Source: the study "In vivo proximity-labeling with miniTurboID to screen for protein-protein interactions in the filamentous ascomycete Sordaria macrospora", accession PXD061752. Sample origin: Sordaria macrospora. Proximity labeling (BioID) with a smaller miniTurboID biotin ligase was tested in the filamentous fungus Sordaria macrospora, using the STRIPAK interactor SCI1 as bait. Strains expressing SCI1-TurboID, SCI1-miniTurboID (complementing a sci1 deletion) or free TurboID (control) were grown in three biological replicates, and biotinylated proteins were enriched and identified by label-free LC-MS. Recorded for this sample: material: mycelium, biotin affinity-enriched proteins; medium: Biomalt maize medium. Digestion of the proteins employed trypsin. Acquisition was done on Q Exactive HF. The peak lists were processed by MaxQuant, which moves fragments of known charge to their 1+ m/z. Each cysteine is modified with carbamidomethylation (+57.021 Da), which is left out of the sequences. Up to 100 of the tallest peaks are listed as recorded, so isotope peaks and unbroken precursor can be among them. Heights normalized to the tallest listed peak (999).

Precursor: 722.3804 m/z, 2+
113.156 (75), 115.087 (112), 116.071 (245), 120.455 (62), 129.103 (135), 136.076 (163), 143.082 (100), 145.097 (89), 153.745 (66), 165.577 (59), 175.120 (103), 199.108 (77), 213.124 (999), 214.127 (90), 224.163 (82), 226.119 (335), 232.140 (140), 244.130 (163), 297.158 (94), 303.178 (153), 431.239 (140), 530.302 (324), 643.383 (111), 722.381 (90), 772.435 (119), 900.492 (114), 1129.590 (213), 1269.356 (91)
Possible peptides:
1. AATATQQEIVQAGR | 0.99
Modifications: none
Bonds covered: 11 of 13
From protein: Cytoskeleton assembly control protein SLA2 (SMACR_05400, A0A8S8ZMF4)
Location: 878-891
Fragment ions: a2 at 115.087, b2 at 143.082, y1 at 175.120, b3-H2O at 226.119, y2 at 232.140, b3 at 244.130, b4-H2O at 297.158, y3 at 303.178, y4 at 431.239, y5 at 530.302, y6 at 643.383, precursor^2 at 722.381, y7 at 772.435, y8 at 900.492, y10 at 1129.590